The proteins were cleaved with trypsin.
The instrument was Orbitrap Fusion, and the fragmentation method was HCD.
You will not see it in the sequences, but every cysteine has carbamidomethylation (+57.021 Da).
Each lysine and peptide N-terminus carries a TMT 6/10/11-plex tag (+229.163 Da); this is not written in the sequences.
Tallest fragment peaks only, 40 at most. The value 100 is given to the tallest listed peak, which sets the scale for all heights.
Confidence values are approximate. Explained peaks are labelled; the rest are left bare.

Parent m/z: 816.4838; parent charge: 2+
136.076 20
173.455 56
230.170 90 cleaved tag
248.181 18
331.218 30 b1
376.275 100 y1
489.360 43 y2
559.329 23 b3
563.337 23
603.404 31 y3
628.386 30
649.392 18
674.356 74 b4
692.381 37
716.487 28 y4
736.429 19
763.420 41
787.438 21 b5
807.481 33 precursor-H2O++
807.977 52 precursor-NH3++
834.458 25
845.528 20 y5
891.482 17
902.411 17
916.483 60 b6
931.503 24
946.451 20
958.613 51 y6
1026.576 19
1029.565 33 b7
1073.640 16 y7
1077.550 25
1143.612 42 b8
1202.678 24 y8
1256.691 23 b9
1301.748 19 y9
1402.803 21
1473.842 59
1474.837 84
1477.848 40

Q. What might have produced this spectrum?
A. TVEDLELNIK - 99%

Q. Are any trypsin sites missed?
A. No missed cleavages.

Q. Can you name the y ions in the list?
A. y1, y2, y3, y4, y5, y6, y7, y8 and y9.

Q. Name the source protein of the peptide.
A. Polyunsaturated fatty acid lipoxygenase ALOX15B (ALOX15B, O15296), residues 166 to 175.

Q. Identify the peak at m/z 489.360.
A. The ion y2 accounts for m/z 489.360: the last 2 residues (IK), charge 1+.